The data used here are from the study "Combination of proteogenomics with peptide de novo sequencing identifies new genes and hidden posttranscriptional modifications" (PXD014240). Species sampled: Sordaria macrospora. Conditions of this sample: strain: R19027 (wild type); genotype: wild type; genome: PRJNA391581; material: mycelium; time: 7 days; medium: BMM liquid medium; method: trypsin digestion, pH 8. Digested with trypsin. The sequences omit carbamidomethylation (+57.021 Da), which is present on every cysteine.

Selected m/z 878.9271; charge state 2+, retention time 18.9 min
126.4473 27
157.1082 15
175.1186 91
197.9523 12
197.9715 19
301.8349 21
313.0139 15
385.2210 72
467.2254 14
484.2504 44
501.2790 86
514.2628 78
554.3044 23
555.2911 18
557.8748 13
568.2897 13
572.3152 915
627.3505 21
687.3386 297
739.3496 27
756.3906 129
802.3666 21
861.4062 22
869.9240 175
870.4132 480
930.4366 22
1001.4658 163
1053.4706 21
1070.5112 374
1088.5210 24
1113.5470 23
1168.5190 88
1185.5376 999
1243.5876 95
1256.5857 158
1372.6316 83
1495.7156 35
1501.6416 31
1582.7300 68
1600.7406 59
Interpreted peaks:
* 157.1082 = y(1)-H2O
* 175.1186 = y(1)
* 385.2210 = b(3)
* 484.2504 = y(5)-NH3
* 501.2790 = y(5)
* 514.2628 = b(4)
* 554.3044 = y(6)-H2O
* 555.2911 = y(6)-NH3
* 572.3152 = y(6)
* 627.3505 = b(5)
* 687.3386 = y(7)
* 739.3496 = b(6)-NH3
* 756.3906 = b(6)
* 802.3666 = y(8)
* 869.9240 = prec-H2O++
* 870.4132 = prec-NH3++
* 930.4366 = y(9)
* 1001.4658 = y(10)
* 1053.4706 = b(9)-NH3
* 1070.5112 = b(9)
* 1168.5190 = b(10)-NH3
* 1185.5376 = b(10)
* 1243.5876 = y(12)
* 1256.5857 = b(11)
* 1372.6316 = y(13)
* 1495.7156 = b(14)
* 1582.7300 = b(15)
* 1600.7406 = y(15)
Peptide matches: {"RVEELEAQDDAPAASR": "99%"}
Mods: none; Formula: C71H117N23O29; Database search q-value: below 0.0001; From protein: SGTA homodimerisation domain-containing protein (SMACR_03770, A0A8S8ZHQ7); Residues: 267-282; Precursor neutral mass: 1755.840 Da; Order taken from the database: V2-E3, P12-A14